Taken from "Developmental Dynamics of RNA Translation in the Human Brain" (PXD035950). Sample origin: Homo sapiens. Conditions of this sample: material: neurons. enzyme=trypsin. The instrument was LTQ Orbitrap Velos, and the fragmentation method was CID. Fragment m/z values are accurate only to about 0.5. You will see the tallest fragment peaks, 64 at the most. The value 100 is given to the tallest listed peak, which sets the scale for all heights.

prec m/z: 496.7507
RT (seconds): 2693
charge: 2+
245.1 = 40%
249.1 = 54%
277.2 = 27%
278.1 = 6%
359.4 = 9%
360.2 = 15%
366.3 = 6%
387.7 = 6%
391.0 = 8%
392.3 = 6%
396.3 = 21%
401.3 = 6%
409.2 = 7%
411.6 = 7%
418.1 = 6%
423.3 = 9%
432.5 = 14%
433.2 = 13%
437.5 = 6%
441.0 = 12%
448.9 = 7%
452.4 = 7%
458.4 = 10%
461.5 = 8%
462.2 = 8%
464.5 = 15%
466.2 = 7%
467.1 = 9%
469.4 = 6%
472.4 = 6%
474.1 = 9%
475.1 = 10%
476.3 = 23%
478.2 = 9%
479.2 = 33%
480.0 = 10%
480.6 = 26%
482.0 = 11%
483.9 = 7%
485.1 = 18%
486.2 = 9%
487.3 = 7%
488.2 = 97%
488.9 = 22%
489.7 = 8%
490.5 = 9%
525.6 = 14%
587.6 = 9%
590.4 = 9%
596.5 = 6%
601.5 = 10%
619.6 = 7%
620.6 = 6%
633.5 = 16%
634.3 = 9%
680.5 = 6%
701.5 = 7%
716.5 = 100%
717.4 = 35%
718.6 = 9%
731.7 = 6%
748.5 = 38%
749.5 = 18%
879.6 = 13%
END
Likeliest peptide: LYDKIDPE, probability 0.99
Monoisotopic mass: 991.4862 Da
Matched intensity: 42%
From protein: Acyl carrier protein, mitochondrial (NDUFAB1, O14561)
Precursor neutral mass: 991.487 Da
Explained peaks: 245.1 y2; 277.2 b2; 360.2 y3; 392.3 b3; 488.2 precursor-H2O++; 601.5 y5; 633.5 b5; 716.5 y6; 717.4 y6 isotope; 748.5 b6; 749.5 b6 isotope; 879.6 y7